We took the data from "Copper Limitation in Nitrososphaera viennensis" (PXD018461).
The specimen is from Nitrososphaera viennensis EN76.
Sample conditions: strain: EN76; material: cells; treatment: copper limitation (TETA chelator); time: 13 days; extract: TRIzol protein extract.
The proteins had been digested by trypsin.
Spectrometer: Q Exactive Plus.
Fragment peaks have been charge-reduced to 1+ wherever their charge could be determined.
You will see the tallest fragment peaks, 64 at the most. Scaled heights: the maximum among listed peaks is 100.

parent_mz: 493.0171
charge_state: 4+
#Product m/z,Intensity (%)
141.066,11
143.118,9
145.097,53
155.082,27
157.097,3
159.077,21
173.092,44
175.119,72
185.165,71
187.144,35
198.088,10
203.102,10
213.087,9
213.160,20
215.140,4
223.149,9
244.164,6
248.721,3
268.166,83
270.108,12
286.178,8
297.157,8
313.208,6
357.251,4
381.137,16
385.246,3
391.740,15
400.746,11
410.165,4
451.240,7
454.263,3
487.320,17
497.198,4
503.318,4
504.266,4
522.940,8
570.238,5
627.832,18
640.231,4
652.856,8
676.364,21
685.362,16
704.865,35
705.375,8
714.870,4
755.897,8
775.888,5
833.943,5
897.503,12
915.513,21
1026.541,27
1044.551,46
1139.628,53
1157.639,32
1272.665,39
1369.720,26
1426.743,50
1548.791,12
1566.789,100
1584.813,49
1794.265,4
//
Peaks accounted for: 141.07 = int GT-H2O; 145.10 = a2; 155.08 = b2-H2O; 157.10 = int VG; 159.08 = int GT; 173.09 = b2; 175.12 = y1; 185.17 = int LV-CO; 187.14 = int TL-CO; 213.09 = int PD; 213.16 = int LV; 215.14 = int TL; 244.16 = y3^2; 268.17 = b3-H2O; 270.11 = int GPD; 286.18 = b3; 313.21 = y2-H2O; 357.25 = a4; 385.25 = b4; 391.74 = y6-H2O^2; 400.75 = y6^2; 487.32 = y3; 570.24 = int PDLED; 627.83 = y10-H2O^2; 676.36 = y11-H2O^2; 685.36 = y11^2; 704.87 = y12-H2O^2; 897.50 = y7-H2O; 915.51 = y7; 1026.54 = y8-H2O; 1044.55 = y8; 1139.63 = y9-H2O; 1157.64 = y9; 1272.67 = y10; 1369.72 = y11; 1426.74 = y12; 1566.79 = y14-H2O; 1584.81 = y14
Putative IDs:
1. ATLVGTGPDLEDVVDRRR	0.99
Mods: none
Chemical formula: C82H141N27O29
Monoisotopic mass: 1968.0389 Da
Error: +0.2 ppm
Matched intensity: 87%
Cleavages seen: 12 of 17
Measured neutral mass: 1968.039 Da
Residues the ladder does not order: A1-T2, G5-T6, V13-D15